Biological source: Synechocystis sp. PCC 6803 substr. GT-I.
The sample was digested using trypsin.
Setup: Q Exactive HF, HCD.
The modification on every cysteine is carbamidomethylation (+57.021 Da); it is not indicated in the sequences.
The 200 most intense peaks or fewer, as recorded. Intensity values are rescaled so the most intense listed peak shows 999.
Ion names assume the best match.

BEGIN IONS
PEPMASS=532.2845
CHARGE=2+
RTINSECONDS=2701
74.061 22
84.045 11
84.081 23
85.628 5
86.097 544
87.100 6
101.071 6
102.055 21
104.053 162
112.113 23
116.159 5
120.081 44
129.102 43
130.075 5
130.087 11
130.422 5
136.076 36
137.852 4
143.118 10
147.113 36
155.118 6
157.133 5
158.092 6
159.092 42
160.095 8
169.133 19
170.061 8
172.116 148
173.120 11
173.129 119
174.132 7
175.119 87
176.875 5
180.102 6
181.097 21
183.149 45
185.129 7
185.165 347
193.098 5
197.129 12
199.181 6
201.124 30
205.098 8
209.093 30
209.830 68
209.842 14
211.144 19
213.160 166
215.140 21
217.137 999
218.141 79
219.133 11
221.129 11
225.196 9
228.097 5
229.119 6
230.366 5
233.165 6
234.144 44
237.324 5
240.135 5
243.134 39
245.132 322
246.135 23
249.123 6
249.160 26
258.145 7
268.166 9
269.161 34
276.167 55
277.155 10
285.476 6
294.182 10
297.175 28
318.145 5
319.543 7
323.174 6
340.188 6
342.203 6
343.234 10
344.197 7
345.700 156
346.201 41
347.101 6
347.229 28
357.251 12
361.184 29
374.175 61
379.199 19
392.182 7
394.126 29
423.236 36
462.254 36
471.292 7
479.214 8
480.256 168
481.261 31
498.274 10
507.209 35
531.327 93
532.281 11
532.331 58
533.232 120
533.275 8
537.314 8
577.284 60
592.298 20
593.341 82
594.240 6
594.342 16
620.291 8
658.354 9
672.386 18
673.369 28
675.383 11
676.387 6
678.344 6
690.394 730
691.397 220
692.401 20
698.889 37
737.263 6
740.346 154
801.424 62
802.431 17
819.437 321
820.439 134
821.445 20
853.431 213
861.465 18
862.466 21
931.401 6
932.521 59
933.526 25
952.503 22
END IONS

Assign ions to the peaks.
175.119 y1+; 276.167 y2+; 423.236 y3+; 480.256 y4+; 593.341 y5+; 297.175 y5++; 690.394 y6+; 345.700 y6++; 819.437 y7+; 932.521 y8+; 245.132 b2+; 374.175 b3+; 158.092 y1-NH3+; 672.386 y6-H2O+; 673.369 y6-NH3+; 801.424 y7-H2O+; 217.137 a2+; 532.281 precursor++; 183.149 PL-CO internal; 205.098 GF internal; 211.144 PL internal; 215.140 IE-CO internal; 221.129 FT-CO internal; 243.134 IE internal; 249.123 FT internal; 268.166 PLG internal; 340.188 IEP internal; 74.061 imm(T); 84.045 imm(E-H2O); 86.097 imm(L/I); 102.055 imm(E); 104.053 imm(M); 120.081 imm(F); 87.100 imm(L/I) M+1; 218.141 a2+ M+1; 246.135 b2+ M+1; 346.201 y6++ M+1; 481.261 y4+ M+1; 594.342 y5+ M+1; 691.397 y6+ M+1; 692.401 y6+ M+2; 802.431 y7-H2O+ M+1; 820.439 y7+ M+1; 821.445 y7+ M+2; 933.526 y8+ M+1

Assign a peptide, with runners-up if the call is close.
- MIEPLGFTR (prob. 0.99)

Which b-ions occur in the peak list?
b2 and b3.

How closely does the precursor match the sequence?
Calculation gives m/z 532.2839, hence an error of +1.2 ppm.